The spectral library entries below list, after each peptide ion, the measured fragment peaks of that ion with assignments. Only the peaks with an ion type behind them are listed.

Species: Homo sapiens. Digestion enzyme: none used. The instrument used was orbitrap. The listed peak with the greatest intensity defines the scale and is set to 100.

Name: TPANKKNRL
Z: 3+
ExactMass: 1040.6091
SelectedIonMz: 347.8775
x: [84.08, 141.10, 169.10, 171.11, 386.74, 402.25, 413.74, 530.34, 658.43, 772.47, 843.51, 923.54, 940.57]
rel_int: [13, 4, 4, 3, 5, 6, 5, 10, 3, 5, 38, 4, 100]
ion: ["immonium K-NH3", "int PA-CO", "int PA", "a2+", "y6++", "y3+", "y7-NH3++", "y4+", "y5+", "y6+", "y7+", "y8-NH3+", "y8+"]
Match probability: 0.99

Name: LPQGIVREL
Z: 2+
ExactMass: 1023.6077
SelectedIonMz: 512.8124
x: [72.08, 84.04, 86.10, 101.07, 132.10, 183.15, 198.12, 211.14, 226.12, 283.14, 321.19, 339.20, 368.23, 396.22, 417.25, 438.75, 516.32, 629.40, 686.42, 796.47, 797.45, 814.47, 894.50, 911.52, 1024.62]
rel_int: [6, 3, 19, 7, 2, 13, 5, 7, 17, 2, 2, 1, 2, 2, 7, 2, 13, 6, 70, 17, 14, 47, 24, 100, 13]
ion: ["immonium V", "immonium E-H2O", "immonium L/I", "immonium Q", "y1+", "a2+", "int PQ-CO", "b2+", "int PQ", "int PQG", "b3-H2O+", "b3+", "a4+", "b4+", "y3+", "b8-NH3++", "y4+", "y5+", "y6+", "y7-H2O+", "y7-NH3+", "y7+", "y8-NH3+", "y8+", "parent+"]
Match probability: 0.99

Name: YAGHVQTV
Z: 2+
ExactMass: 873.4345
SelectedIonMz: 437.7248
x: [72.08, 74.06, 84.04, 101.07, 110.07, 118.09, 136.08, 195.09, 201.12, 207.11, 219.13, 228.13, 235.11, 266.12, 294.16, 365.19, 401.19, 422.21, 429.19, 500.26, 528.26, 656.31, 711.37]
rel_int: [36, 16, 11, 7, 14, 17, 100, 8, 5, 25, 17, 3, 6, 12, 10, 12, 7, 5, 10, 6, 13, 10, 4]
ion: ["immonium V", "immonium T", "immonium Q-NH3", "immonium Q", "immonium H", "y1+", "immonium Y", "int GH", "y2-H2O+", "a2+", "y2+", "int VQ", "b2+", "int AGH", "int GHV", "int HVQ", "a4+", "int GHVQ", "b4+", "a5+", "b5+", "b6+", "y7+"]
Match probability: 0.99

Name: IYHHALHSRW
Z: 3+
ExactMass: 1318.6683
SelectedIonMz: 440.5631
x: [110.07, 136.08, 159.09, 209.10, 249.16, 273.13, 275.12, 293.15, 301.13, 414.21, 438.18, 448.23, 585.29, 622.30, 698.37, 769.41, 888.45, 906.47, 1043.52, 1206.59]
rel_int: [46, 44, 4, 9, 19, 5, 14, 9, 24, 5, 5, 16, 31, 6, 26, 50, 4, 100, 46, 24]
ion: ["immonium H", "immonium Y", "immonium W", "int HA", "a2+", "int YH-CO", "int HH", "y4++", "int YH", "b3+", "int YHH", "y3+", "y4+", "b5+", "y5+", "y6+", "y7-H2O+", "y7+", "y8+", "y9+"]
Match probability: 0.99